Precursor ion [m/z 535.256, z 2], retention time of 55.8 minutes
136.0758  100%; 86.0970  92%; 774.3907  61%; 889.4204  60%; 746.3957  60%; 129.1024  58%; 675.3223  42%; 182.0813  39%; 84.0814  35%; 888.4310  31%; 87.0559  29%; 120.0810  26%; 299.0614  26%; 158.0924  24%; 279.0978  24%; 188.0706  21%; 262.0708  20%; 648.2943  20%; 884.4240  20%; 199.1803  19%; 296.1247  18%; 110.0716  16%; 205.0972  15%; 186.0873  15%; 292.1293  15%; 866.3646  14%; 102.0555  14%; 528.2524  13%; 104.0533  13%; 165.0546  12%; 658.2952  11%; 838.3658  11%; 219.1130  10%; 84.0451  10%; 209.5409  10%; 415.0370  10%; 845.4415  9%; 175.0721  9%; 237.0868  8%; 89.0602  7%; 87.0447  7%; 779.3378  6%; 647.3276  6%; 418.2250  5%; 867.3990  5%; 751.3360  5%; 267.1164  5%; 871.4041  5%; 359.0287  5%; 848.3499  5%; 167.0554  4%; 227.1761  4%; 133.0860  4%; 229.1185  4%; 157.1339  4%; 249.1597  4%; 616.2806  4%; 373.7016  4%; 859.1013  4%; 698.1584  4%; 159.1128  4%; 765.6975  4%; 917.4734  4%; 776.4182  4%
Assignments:
* 182.0813 = y1 +Y
* 296.1247 = y2 +N
* 884.4240 = y7
* 186.0873 = b2 +NA
* 528.2524 = b5 +ARD
* 675.3223 = b6 +F
* 774.3907 = b7 +V
* 888.4310 = b8 +N
* 279.0978 = y2-NH3
* 867.3990 = y7-NH3
* 658.2952 = b6-NH3
* 871.4041 = b8-NH3
* 87.0559 = a1
* 158.0924 = a2
* 647.3276 = a6
* 746.3957 = a7
* 120.0810 = F immonium
* 136.0758 = Y immonium
Sequence: NAARDFVNY
Confidence: 0.99
Lower-ranked matches: n/a
Formula: C47H68N14O15
Explained intensity: 46%
Bond coverage: 5 of 8
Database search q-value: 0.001
Protein match: ATP-dependent RNA helicase A (DHX9, Q08211)
Measured neutral mass: 1068.497 Da

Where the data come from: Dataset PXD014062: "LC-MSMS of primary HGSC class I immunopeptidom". The specimen is from Homo sapiens. Experimental condition: material: ovarian tumor tissue; clinical group: high-grade serous ovarian carcinoma; extract: MHC class I immunoprecipitated peptides (W6/32). Digestion protocol: none (no protease). Mass spectrometer used: Q Exactive HF.